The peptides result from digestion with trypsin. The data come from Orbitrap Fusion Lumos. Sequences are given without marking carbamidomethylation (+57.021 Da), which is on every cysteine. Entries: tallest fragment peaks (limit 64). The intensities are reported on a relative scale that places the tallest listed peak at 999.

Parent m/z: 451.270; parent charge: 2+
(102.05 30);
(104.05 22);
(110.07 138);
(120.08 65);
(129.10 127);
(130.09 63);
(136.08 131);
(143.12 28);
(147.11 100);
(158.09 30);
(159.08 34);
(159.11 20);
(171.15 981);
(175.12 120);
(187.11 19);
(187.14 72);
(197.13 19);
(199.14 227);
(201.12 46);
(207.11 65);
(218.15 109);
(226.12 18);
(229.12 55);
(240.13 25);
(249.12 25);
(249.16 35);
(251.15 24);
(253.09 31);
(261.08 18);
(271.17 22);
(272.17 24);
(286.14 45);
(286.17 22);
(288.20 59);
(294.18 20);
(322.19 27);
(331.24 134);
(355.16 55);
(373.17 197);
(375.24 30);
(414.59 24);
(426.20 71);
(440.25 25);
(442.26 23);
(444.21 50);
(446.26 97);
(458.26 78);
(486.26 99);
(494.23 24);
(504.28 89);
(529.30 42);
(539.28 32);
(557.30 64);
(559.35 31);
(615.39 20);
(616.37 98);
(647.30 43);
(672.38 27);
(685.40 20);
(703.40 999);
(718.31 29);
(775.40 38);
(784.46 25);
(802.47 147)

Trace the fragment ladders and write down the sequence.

Precursor record: m/z 451.270 | charge 2+ | neutral mass 900.525 Da.

Take water plus a proton (19.018) as the start and read the y series from the C-terminus:
y1 147.11: +128.09 = K
y2 218.15: +71.04 = A
y3 331.24: +113.09 = L/I
y4 446.26: +115.02 = D
y5 559.35: +113.09 = L/I
y6 616.37: +57.02 = G
y7 703.40: +87.03 = S
y8 802.47: +99.07 = V
Last y ion to MH+: 99.06 = V

Here is the b series, read from the N-terminus and starting from a proton (1.007):
b2 199.14: +198.13 = maybe V + V
b3 286.17: +87.03 = S

The matched peptide reads VVSGIDLAK and has a calculated mass of 900.528 Da. Telling L from I takes more than these masses.

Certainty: 99%
Fragment annotation: 129.10: y1-H2O, 130.09: y1-NH3, 147.11: y1, 159.11: int. VS-CO, 171.15: a2, 187.11: int. VS, 199.14: b2, 201.12: y2-NH3, 218.15: y2, 229.12: int. ID, 271.17: y5-H2O++, 286.14: int. GID, 286.17: b3, 331.24: y3, 373.17: int. SGID, 446.26: y4, 559.35: y5, 616.37: y6, 703.40: y7, 784.46: y8-H2O, 802.47: y8